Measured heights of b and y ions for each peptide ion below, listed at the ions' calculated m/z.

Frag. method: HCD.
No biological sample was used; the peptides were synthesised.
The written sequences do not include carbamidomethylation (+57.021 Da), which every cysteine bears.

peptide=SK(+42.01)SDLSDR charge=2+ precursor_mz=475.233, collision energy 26
    692.321:100 "y6"
    605.289:15 "y5"
    490.262:13 "y4"
    460.204:1 "b4"
    431.717:10 "y7^2"
    377.178:7 "y3"
    345.177:7 "b3"
    290.146:6 "y2"
    258.145:36 "b2"
    175.119:7 "y1"

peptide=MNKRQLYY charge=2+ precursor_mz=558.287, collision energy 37
    984.526:68 "y7"
    934.493:25 "b7"
    870.483:61 "y6"
    771.429:75 "b6"
    742.388:54 "y5"
    658.345:68 "b5"
    530.287:46 "b4"
    492.767:18 "y7^2"
    467.750:14 "b7^2"
    435.745:7 "y6^2"
    386.218:18 "b6^2"
    345.145:64 "y2"
    329.676:11 "b5^2"
    246.091:21 "b2"
    182.081:100 "y1"

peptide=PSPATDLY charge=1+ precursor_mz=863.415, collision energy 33
    766.362:7 "y7"
    682.341:32 "b7"
    679.330:100 "y6"
    569.257:89 "b6"
    454.230:10 "b5"
    353.182:35 "b4"
    295.165:23 "y2"
    282.145:6 "b3"
    185.092:26 "b2"
    182.081:13 "y1"

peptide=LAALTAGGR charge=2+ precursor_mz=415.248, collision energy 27
    716.405:31 "y8"
    645.368:100 "y7"
    574.331:40 "y6"
    461.247:95 "y5"
    369.250:3 "b4"
    360.199:29 "y4"
    289.162:13 "y3"
    287.669:3 "y6^2"
    256.166:50 "b3"
    231.127:2 "y5^2"
    185.128:75 "b2"
    175.119:2 "y1"

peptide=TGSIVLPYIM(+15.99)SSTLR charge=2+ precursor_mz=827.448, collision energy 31
    1295.703:12 "y11"
    1196.634:26 "y10"
    1083.550:100 "y9"
    986.498:5 "y8"
    823.434:5 "y7"
    710.350:3 "y6"
    598.821:5 "y10^2"
    571.345:3 "b6"
    563.315:2 "y5"
    542.279:11 "y9^2"
    458.261:21 "b5"
    359.193:17 "b4"
    246.108:13 "b3"
    175.119:3 "y1"
    159.076:3 "b2"